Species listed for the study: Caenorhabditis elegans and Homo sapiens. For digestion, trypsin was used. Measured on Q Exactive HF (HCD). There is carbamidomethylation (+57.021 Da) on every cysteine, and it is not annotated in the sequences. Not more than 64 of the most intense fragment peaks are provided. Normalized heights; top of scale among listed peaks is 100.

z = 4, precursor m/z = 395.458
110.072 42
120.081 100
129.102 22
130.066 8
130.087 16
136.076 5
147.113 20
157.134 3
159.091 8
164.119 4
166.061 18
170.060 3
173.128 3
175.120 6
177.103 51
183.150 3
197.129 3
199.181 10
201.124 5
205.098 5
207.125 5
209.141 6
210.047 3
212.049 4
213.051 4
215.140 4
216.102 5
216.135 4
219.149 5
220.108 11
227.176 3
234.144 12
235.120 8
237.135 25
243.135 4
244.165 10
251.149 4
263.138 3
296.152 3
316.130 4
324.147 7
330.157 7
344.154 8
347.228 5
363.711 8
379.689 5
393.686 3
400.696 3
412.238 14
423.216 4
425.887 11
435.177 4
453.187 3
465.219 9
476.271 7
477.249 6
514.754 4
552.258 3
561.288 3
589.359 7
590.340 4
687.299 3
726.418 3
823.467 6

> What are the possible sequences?
GFVHWEPHLEISK, probability 0.99

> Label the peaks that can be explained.
* 110.072 = immonium H
* 120.081 = immonium F
* 129.102 = y1-H2O
* 130.087 = y1-NH3
* 147.113 = y1
* 159.091 = immonium W
* 173.128 = internal-IS-CO
* 177.103 = a2
* 201.124 = internal-IS
* 205.098 = b2
* 207.125 = internal-PH-CO
* 209.141 = internal-VH-CO
* 215.140 = internal-LE-CO
* 216.135 = y2-H2O
* 234.144 = y2
* 235.120 = internal-PH
* 237.135 = internal-VH
* 243.135 = internal-LE
* 251.149 = internal-HL
* 296.152 = internal-HW-CO
* 316.130 = internal-WE
* 324.147 = internal-HW
* 347.228 = y3
* 363.711 = y6++
* 412.238 = y7++
* 423.216 = b4-H2O
* 425.887 = y10+++
* 435.177 = internal-HWE-H2O
* 453.187 = internal-HWE
* 476.271 = y4
* 477.249 = internal-EPHL
* 552.258 = internal-VHWE
* 561.288 = y9-NH3++
* 589.359 = y5
* 726.418 = y6
* 823.467 = y7

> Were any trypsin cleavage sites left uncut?
Zero missed sites.

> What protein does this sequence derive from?
WD_REPEATS_REGION domain-containing protein (rbc-2, Q9BL05, Caenorhabditis elegans), residues 1097 to 1109.